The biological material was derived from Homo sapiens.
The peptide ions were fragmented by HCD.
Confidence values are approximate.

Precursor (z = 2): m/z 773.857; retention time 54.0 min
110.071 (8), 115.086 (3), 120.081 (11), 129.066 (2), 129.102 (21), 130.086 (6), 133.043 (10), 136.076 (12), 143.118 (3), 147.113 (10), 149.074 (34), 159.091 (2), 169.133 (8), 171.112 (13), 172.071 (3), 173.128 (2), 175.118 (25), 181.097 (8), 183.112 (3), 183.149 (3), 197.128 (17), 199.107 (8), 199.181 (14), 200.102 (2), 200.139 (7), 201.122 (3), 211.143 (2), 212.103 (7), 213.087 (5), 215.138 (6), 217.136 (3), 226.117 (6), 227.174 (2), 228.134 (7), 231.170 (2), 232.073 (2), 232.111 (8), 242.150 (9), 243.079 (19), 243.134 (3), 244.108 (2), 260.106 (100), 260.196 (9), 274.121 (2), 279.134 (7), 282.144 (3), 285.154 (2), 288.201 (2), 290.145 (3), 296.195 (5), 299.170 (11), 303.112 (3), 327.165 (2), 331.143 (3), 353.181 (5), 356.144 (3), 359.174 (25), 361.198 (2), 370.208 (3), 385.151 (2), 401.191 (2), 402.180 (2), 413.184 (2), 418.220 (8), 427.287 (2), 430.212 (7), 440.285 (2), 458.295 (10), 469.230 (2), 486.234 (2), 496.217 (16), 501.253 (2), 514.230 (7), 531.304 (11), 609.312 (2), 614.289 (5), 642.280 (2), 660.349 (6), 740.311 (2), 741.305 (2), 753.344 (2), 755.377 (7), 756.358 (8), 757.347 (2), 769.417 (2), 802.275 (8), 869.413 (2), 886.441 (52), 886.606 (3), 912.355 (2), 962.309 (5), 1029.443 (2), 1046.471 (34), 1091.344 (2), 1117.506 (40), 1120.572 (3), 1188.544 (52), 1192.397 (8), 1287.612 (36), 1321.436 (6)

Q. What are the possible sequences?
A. MQVAAC(+57.02)PEEIGWR, 99%

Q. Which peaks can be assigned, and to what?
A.
immonium C(cam)	133.043
internal VA-CO	143.118
immonium W	159.091
internal VA	171.112
y(1)	175.118
internal QV-CO	200.139
internal EI-CO	215.138
internal QV	228.134
internal AC(+57.02)	232.073
a(2)	232.111
internal VAA	242.150
b(2)-NH3	243.079
internal EI	243.134
internal GW	244.108
b(2)	260.106
internal QVA	299.170
internal AAC(+57.02)	303.112
internal PEE	356.144
b(3)	359.174
y(2)	361.198
internal QVAA	370.208
y(3)-NH3	401.191
internal VAAC(+57.02)	402.180
b(4)-NH3	413.184
y(3)	418.220
b(4)	430.212
internal PEEI	469.230
internal EIGW	486.234
b(5)	501.253
y(4)	531.304
y(5)	660.349
b(7)-NH3	741.305
y(7)-NH3	869.413
y(7)	886.441
y(8)-NH3	1029.443
y(8)	1046.471
y(9)	1117.506
y(10)	1188.544
y(11)	1287.612